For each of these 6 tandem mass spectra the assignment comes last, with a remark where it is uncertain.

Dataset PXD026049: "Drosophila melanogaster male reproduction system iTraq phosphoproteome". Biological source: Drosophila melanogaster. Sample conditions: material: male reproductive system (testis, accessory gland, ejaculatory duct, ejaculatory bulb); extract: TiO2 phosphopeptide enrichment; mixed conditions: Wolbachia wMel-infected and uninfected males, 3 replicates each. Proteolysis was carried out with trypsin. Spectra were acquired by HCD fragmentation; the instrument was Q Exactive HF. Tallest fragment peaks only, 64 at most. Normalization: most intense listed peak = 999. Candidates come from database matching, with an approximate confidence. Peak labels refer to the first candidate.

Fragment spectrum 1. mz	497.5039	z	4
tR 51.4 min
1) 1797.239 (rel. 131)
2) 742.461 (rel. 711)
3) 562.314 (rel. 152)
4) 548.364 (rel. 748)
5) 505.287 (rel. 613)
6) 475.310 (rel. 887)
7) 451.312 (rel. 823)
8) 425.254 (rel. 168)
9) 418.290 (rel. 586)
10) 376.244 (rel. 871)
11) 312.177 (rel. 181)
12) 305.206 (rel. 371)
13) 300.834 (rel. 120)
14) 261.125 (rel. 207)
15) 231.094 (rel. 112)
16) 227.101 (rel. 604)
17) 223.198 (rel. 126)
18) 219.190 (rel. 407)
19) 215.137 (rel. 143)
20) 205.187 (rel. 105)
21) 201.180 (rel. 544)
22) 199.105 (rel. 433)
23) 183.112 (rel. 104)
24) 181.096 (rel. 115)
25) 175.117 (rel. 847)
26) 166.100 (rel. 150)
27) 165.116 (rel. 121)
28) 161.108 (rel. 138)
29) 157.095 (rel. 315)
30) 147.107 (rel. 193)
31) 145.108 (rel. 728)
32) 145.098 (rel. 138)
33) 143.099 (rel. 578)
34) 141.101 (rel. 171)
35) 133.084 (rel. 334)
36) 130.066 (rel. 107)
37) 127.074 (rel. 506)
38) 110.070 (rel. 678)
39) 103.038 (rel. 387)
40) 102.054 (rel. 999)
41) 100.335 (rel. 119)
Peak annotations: 102.054: immonium E; 376.244: b1; 175.117: y1; 110.070: immonium H; 505.287: b2; 312.177: y2; 425.254: y3; 562.314: y4
Possible identities: {"(itraq8)-AEPEELAS(ph)LTHLHR": 0.75, "(itraq8)-AEPEELASLT(ph)HLHR": 0.15}
The peaks do not settle the modification site.
Precursor neutral mass: 1985.986 Da

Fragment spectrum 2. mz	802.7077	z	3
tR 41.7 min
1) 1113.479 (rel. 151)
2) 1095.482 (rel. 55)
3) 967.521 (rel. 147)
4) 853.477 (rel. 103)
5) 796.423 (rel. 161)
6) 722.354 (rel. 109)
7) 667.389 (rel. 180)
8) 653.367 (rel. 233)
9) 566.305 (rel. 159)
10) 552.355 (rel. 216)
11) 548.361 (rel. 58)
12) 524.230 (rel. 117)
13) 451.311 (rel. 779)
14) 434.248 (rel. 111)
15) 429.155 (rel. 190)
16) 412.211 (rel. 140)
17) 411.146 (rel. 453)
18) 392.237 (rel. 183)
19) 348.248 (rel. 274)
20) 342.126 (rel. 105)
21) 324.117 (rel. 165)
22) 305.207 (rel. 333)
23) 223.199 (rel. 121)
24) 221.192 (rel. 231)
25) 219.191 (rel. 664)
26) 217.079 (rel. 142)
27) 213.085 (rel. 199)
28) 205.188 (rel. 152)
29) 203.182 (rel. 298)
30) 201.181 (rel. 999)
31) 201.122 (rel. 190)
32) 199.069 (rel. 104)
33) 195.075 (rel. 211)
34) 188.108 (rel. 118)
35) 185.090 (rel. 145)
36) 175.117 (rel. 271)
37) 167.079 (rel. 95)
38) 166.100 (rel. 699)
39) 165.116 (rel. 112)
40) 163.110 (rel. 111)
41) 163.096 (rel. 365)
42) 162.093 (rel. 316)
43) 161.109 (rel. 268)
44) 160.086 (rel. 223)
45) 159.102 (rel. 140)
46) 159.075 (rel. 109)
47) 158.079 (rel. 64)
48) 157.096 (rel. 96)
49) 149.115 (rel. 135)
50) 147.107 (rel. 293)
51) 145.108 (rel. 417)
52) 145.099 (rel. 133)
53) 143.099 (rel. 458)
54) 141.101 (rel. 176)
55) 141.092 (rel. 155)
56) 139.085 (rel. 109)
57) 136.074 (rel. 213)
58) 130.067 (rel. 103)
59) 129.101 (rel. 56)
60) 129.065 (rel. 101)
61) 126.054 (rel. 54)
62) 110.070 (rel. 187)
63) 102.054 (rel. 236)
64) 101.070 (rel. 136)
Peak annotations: 451.311: y1; 305.207: intact tag; 102.054: immonium E; 552.355: y2; 392.237: b1; 667.389: y3; 796.423: y4; 566.305: b3; 1113.479: b8-98; 722.354: b5-98
Possible identities: {"(itraq8)-SSSS(ph)SFEDLTNAEDTK(itraq8)": 0.45, "(itraq8)-SSSSS(ph)FEDLTNAEDTK(itraq8)": 0.35, "(itraq8)-SSS(ph)SSFEDLTNAEDTK(itraq8)": 0.05}
The peaks do not settle the modification site.
Species: Drosophila melanogaster
Precursor neutral mass: 2405.101 Da

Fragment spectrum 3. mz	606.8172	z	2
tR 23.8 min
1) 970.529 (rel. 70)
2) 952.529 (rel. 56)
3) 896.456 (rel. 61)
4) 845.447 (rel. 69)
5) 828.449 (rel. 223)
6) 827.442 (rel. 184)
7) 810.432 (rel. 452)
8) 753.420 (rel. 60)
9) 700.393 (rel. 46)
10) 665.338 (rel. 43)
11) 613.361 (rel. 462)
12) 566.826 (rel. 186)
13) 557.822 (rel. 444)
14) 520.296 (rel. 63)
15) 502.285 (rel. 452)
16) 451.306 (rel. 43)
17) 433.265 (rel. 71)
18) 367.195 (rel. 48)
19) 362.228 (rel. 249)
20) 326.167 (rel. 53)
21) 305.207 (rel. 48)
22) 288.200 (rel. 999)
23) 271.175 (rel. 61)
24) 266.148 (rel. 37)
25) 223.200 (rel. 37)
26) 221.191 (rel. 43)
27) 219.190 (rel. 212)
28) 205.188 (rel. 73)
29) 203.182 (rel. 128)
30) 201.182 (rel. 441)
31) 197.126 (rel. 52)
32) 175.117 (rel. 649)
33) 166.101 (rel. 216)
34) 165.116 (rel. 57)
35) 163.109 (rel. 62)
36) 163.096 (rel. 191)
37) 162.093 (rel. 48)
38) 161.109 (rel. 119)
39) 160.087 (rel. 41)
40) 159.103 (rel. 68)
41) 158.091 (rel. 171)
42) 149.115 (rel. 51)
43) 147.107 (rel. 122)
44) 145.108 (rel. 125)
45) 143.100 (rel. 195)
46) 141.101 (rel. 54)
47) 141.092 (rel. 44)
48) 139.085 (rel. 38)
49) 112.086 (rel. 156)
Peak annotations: 288.200: y2; 175.117: y1; 613.361: y5; 502.285: b3-98; 557.822: precursor-98^2; 362.228: b1; 827.442: b6-98; 158.091: y1-17; 112.086: immonium R-17; 433.265: b2; 271.175: y2-17; 753.420: y7-98; 326.167: internal PVE; 197.126: internal PV; 305.207: intact tag
Possible identities: {"(itraq8)-GAS(ph)PVEIR": 0.99}
Chemical formula: C42[13C]7H86N14[15N]O18P
Calculated monoisotopic mass: 1211.6218 Da
Cleavages seen: 5 of 7
Species: Drosophila melanogaster
Precursor neutral mass: 1211.620 Da

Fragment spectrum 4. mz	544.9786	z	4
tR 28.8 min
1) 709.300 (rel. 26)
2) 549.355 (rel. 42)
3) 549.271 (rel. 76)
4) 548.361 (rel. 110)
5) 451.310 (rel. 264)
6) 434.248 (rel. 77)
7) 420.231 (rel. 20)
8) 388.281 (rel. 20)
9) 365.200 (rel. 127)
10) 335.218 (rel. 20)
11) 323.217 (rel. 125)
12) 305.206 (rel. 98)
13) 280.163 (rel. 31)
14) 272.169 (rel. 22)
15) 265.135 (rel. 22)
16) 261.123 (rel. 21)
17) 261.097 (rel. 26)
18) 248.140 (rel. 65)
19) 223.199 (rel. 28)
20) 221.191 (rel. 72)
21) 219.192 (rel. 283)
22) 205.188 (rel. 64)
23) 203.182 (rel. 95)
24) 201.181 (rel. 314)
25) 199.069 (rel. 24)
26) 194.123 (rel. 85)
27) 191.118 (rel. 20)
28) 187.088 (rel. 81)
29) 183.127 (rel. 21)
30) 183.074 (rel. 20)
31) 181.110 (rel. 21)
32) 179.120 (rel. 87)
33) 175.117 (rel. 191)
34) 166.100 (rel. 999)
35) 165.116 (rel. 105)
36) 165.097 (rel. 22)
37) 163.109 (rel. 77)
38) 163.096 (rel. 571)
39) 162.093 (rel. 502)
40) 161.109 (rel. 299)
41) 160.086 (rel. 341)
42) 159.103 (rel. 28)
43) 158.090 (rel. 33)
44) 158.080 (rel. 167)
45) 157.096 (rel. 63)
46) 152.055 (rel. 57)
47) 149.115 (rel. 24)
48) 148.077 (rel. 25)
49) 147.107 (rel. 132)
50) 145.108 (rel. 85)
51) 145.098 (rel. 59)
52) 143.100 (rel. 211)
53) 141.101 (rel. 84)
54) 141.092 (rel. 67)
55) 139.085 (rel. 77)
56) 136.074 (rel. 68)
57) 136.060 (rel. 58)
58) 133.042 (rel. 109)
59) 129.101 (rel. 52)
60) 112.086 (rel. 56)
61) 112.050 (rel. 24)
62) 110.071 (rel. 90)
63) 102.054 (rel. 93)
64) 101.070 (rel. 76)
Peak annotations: 451.310: y1; 548.361: y2; 133.042: immonium C(cam); 305.206: intact tag; 102.054: immonium E; 434.248: b1; 549.271: b2; 709.300: b3
Possible identities: {"(itraq8)-EDC(cam)FS(ph)DEDSC(cam)PK(itraq8)": 0.45, "(itraq8)-EDC(cam)FSDEDS(ph)C(cam)PK(itraq8)": 0.45}
The peaks do not settle the modification site.
Precursor neutral mass: 2175.885 Da

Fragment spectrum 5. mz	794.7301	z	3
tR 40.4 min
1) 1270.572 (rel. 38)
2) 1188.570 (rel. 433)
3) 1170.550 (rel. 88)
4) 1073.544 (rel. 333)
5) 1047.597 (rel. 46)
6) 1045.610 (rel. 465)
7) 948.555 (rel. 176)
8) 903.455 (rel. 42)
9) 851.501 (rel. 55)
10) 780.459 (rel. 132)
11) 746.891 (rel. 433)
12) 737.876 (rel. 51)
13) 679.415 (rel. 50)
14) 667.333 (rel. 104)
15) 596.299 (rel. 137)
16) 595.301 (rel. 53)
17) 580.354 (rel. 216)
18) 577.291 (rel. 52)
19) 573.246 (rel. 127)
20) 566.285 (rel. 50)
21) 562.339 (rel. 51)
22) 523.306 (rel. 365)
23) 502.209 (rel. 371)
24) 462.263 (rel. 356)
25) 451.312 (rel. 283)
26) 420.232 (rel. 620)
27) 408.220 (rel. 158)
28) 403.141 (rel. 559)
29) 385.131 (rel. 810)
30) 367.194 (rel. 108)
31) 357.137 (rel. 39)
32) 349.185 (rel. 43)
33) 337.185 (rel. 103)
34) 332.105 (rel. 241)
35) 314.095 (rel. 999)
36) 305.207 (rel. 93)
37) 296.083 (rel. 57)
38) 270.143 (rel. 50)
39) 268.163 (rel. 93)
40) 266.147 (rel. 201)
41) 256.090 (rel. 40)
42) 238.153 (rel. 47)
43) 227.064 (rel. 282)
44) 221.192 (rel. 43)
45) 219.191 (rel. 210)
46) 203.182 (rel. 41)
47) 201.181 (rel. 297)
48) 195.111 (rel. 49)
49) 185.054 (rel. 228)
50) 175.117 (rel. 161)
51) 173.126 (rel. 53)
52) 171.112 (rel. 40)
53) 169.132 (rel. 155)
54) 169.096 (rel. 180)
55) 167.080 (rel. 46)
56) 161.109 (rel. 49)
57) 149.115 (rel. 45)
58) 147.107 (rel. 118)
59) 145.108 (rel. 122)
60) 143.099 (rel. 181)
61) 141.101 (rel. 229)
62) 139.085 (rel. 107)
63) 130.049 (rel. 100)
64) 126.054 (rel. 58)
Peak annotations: 314.095: b3-18; 385.131: b4-18; 403.141: b4; 1045.610: y7; 502.209: b5; 523.306: y7^2; 451.312: y1; 227.064: b2-18; 332.105: b3; 141.101: internal AP-28; 580.354: y2; 266.147: internal APP; 169.096: internal AP; 948.555: y6; 780.459: y4; 573.246: b6; 367.194: internal PPAT; 337.185: internal AAPP; 130.049: b1; 305.207: intact tag; 268.163: internal PVA; 851.501: y5; 595.301: internal PPATVE; 562.339: y2-18; 270.143: internal PAT; 679.415: y3; 195.111: internal PP; 171.112: internal AV
Possible identities: {"(ac)-SDSAVATSAS(ph)PVAAPPATVEK(itraq8)": 0.80, "(ac)-SDSAVATS(ph)ASPVAAPPATVEK(itraq8)": 0.10, "(ac)-SDSAVAT(ph)SASPVAAPPATVEK(itraq8)": 0.05}
The peaks do not settle the modification site.
Precursor neutral mass: 2381.168 Da

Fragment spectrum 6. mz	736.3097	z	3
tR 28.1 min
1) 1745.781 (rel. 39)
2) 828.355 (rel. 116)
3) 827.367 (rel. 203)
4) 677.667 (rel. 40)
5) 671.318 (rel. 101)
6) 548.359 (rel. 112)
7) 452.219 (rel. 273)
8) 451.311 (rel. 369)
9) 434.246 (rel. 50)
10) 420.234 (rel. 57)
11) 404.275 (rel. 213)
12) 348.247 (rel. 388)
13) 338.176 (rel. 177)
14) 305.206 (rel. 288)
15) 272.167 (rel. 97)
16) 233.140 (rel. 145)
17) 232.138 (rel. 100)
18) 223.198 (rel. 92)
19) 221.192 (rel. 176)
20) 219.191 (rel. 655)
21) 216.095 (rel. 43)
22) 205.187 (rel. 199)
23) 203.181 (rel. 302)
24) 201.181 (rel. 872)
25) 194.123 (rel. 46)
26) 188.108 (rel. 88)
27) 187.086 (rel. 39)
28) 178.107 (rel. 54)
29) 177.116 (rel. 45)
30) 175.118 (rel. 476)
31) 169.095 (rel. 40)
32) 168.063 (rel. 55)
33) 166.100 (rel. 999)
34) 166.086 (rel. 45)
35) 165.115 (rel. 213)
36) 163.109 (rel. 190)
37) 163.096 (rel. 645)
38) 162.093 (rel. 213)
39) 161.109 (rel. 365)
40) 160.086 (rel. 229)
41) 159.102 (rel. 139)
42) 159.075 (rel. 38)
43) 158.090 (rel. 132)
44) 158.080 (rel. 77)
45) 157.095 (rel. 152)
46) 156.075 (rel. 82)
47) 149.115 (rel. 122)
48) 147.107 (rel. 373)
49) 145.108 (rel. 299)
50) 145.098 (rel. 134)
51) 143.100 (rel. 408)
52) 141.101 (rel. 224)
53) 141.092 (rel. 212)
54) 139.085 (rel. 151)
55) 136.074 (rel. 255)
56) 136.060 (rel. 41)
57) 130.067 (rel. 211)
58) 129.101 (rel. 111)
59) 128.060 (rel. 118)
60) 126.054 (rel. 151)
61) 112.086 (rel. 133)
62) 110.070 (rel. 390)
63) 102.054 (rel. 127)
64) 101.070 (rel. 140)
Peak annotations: 175.118: y1; 110.070: immonium H; 305.206: intact tag; 452.219: y3; 136.074: immonium Y; 404.275: b1; 827.367: y6; 338.176: y2; 112.086: immonium R-17; 158.090: y1-17
Possible identities: {"(itraq8)-VY(ph)HDRSAS(ph)PYDNYR": 0.55, "(itraq8)-VYHDRS(ph)AS(ph)PYDNYR": 0.15, "(itraq8)-VY(ph)HDRS(ph)ASPYDNYR": 0.10}
The peaks do not settle the modification site.
Species: Drosophila melanogaster
Precursor neutral mass: 2205.907 Da